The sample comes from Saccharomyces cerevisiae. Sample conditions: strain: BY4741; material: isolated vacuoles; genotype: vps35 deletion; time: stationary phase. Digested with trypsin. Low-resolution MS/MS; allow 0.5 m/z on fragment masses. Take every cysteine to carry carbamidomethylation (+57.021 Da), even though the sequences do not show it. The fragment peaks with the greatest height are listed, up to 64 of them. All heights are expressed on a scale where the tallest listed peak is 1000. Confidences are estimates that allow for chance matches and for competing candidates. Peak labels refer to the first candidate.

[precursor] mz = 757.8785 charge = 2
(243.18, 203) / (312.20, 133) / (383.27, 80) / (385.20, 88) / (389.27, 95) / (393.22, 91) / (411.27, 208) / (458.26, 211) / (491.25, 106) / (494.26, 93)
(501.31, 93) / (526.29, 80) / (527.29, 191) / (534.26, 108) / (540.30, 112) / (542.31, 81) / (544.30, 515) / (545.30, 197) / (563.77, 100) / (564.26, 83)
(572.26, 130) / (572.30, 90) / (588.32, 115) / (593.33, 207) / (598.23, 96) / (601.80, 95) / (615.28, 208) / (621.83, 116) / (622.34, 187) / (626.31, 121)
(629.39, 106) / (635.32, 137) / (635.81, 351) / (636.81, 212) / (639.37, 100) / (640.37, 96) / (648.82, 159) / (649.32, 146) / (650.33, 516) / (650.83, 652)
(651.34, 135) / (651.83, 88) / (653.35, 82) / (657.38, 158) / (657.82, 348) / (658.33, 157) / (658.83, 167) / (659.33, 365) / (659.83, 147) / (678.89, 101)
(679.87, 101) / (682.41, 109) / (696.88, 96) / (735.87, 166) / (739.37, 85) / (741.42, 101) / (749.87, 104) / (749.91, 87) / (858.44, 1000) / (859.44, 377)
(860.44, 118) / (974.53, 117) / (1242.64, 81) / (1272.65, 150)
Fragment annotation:
858.44: y7
593.33: y10++ +VDI
1272.65: y11 +S
243.18: b2 +IE
544.30: b5 +SVD
657.38: b6 +I
312.20: b3-H2O
411.27: b4-H2O
526.29: b5-H2O
639.37: b6-H2O
629.39: a6
545.30: b5 isotope
859.44: y7 isotope
Proposed peptide: IESVDIPCDEIPK
Conf.: 0.90
Not ruled out: -
Mods: only the fixed ones
Precursor error: +6.0 ppm
Intensity explained: 31%
Bond coverage: 4 of 12
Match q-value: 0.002